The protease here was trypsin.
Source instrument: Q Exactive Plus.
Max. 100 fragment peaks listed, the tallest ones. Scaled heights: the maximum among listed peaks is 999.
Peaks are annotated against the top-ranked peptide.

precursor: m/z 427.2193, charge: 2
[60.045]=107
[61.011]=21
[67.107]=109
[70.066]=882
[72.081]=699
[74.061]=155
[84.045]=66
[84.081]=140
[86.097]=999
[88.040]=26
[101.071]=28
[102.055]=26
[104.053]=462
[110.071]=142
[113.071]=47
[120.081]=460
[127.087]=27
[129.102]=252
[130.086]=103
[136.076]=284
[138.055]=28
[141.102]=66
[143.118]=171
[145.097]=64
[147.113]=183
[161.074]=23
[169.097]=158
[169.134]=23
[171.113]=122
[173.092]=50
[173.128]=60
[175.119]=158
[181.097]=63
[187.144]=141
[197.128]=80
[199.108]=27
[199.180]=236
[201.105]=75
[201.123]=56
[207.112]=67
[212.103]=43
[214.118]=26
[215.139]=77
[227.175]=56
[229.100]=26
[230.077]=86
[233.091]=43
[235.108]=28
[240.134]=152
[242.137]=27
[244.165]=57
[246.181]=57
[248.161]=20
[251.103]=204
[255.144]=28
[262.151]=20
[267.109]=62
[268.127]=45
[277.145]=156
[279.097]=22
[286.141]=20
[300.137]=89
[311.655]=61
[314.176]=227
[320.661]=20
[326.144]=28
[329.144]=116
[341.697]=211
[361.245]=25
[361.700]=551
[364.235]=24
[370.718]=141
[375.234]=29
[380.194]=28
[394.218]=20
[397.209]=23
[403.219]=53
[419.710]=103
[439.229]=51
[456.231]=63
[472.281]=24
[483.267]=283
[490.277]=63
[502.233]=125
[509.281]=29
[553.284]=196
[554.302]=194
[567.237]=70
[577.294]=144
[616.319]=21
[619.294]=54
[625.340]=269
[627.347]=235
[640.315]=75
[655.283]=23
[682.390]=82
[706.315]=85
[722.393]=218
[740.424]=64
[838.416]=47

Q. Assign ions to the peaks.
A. 70.07: imm P; 361.70: y7²⁺; 104.05: imm M; 483.27: y4; 625.34: y6; 722.39: y7; 554.30: y5; 175.12: y1; 240.13: int(PAA); 300.14: b3; 201.11: a2; 255.14: y2-NH3; 380.19: int(APNP); 242.14: y4²⁺; 229.10: b2

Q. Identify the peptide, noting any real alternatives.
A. MPAAPNPR
ID confidence: 0.95
Lower-ranked matches: none

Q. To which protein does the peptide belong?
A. V-type proton ATPase subunit a (NEZAVI_LOCUS9107, A0A9P0HCZ7), residues 85 to 92.